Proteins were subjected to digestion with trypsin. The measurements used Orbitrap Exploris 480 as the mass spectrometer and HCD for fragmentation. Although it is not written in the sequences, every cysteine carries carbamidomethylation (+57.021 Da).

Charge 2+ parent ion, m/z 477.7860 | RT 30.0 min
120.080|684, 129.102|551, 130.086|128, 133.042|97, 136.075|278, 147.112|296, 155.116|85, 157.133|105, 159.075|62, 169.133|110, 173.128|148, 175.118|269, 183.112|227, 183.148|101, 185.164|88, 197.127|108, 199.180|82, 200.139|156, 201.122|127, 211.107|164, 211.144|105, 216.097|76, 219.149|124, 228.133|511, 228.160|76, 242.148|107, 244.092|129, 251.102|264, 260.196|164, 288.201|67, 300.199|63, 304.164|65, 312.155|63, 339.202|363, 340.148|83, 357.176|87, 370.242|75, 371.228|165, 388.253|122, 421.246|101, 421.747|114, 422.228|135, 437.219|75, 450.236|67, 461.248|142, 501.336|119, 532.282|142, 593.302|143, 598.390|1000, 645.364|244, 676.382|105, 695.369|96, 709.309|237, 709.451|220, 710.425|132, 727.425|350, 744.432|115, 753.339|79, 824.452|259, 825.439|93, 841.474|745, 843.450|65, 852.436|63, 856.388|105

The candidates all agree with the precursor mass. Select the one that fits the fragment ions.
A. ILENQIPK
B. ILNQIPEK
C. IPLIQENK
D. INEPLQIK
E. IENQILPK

The answer is D.

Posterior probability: 99%
Annotation: 147.11 (y1 +K); 260.20 (y2 +I); 388.25 (y3 +Q); 501.34 (y4 +L); 598.39 (y5 +P); 727.43 (y6 +E); 841.47 (y7 +N); 228.13 (b2 +IN); 357.18 (b3 +E); 695.37 (b6 +PLQ); 129.10 (y1-H2O); 130.09 (y1-NH3); 370.24 (y3-H2O); 371.23 (y3-NH3); 824.45 (y7-NH3); 211.11 (b2-NH3); 340.15 (b3-NH3); 200.14 (a2); 339.20 (internal PLQ)